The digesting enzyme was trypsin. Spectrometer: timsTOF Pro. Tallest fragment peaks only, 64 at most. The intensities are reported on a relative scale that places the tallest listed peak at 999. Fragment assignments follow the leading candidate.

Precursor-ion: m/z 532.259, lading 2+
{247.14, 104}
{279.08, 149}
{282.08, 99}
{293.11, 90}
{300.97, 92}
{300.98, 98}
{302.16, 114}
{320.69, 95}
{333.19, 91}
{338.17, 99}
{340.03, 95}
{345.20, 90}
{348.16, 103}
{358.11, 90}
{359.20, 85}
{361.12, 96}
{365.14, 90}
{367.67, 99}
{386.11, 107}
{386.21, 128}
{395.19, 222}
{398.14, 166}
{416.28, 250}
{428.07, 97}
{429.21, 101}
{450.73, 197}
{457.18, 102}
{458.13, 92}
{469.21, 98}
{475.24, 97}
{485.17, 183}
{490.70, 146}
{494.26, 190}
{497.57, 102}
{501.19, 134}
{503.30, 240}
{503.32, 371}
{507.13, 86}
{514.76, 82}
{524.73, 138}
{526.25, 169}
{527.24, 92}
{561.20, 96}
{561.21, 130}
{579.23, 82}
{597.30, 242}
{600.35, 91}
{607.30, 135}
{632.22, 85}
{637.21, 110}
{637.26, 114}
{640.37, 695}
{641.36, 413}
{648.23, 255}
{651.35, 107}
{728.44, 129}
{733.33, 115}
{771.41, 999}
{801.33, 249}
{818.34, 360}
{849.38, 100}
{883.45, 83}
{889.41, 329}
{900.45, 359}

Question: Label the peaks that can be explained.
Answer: 416.28 [y4] | 503.32 [y5 +S] | 640.37 [y6 +H] | 320.69 [y6(2+)] | 771.41 [y7 +M] | 386.21 [y7(2+)] | 900.45 [y8 +E] | 450.73 [y8(2+)] | 293.11 [b2 +YE] | 561.21 [b4 +MH] | 648.23 [b5 +S] | 818.34 [b7 +LG] | 398.14 [int(EMH)] | 485.17 [int(EMHS)]

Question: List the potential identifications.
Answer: YEMHSLGVK
Confidence in the match: 99%